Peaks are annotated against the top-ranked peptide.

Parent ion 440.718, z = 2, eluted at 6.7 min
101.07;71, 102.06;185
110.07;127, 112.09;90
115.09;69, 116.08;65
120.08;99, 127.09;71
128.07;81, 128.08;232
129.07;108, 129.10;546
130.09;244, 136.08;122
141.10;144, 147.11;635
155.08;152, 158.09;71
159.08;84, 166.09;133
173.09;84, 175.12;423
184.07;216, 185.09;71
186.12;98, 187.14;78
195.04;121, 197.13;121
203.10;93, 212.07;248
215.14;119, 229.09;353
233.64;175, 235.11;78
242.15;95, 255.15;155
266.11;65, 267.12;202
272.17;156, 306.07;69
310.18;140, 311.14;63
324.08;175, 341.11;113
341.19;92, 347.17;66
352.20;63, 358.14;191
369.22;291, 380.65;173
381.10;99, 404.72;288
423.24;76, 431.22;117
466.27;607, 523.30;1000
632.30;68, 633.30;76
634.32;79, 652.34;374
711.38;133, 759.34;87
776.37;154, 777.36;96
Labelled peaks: [(102.06, "Imm-E"), (112.09, "Imm-R-NH3"), (158.09, "y1-NH3"), (175.12, "y1"), (212.07, "b2-NH3"), (229.09, "b2"), (233.64, "y4^2"), (255.15, "y2-NH3"), (272.17, "y2"), (341.11, "b3-NH3"), (352.20, "y3-NH3"), (358.14, "b3"), (369.22, "y3"), (466.27, "y4"), (523.30, "y5"), (652.34, "y6")]
Plausible peptides: {"NNEGPPPR": "high"}
Theoretical neutral mass: 879.4199 Da
Matched intensity: 41%
Bond coverage: 6 of 7
Neutral mass: 879.421 Da

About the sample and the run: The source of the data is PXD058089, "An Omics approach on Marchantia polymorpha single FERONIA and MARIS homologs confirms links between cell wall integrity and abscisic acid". Derived from Marchantia polymorpha. The sample: run type: fraction series; material: thallus with rhizoids; pooled conditions: Tak-1, Tak-2, Mpfer-1, Mpmri-1; extract: strong cation exchange fractionation; fraction: SCX fraction 5. Proteins were cut into peptides with trypsin. Acquisition details: instrument Q Exactive Plus, fragmentation HCD.